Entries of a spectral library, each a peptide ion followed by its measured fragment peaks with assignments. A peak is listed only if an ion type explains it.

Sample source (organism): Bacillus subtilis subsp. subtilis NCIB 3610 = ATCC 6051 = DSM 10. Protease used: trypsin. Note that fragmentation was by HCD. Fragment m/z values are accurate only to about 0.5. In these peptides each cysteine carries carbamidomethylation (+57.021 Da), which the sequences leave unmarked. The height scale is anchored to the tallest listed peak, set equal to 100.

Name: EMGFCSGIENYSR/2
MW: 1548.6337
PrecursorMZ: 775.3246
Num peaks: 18
233.11 38 a(2)
243.02 45 b(2)-H2O
261.13 27 b(2)
300.12 24 b(3)-H2O
318.12 22 b(3)
391.20 29 y(6) 2+
425.15 20 y(3)
447.13 22 b(4)-H2O
539.15 40 y(4)
668.18 51 y(5)
669.15 13 y(5) iso1
781.25 19 y(6)
838.28 68 y(7)
839.38 18 y(7) iso1
925.38 100 y(8)
926.47 23 y(8) iso1
1085.42 88 y(9)
1086.52 34 y(9) iso1
ID confidence: confident, 99%

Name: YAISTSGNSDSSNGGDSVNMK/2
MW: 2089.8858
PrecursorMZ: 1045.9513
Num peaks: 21
207.06 37 a(2)
235.04 100 b(2)
278.12 21 y(2)
348.17 19 b(3)
375.15 14 y(3)-NH3
392.21 49 y(3)
393.18 14 y(3) iso1
417.07 11 b(4)-H2O
435.27 14 b(4)
491.16 14 y(4)
518.23 7 b(5)-H2O
578.20 34 y(5)
579.26 15 y(5) iso1
693.23 8 y(6)
750.21 12 y(7)
751.20 7 y(7) iso1
807.24 27 y(8)
808.22 14 y(8) iso1
921.23 9 y(9)
1008.32 12 y(10)
1095.37 19 y(11)
ID confidence: confident, 99%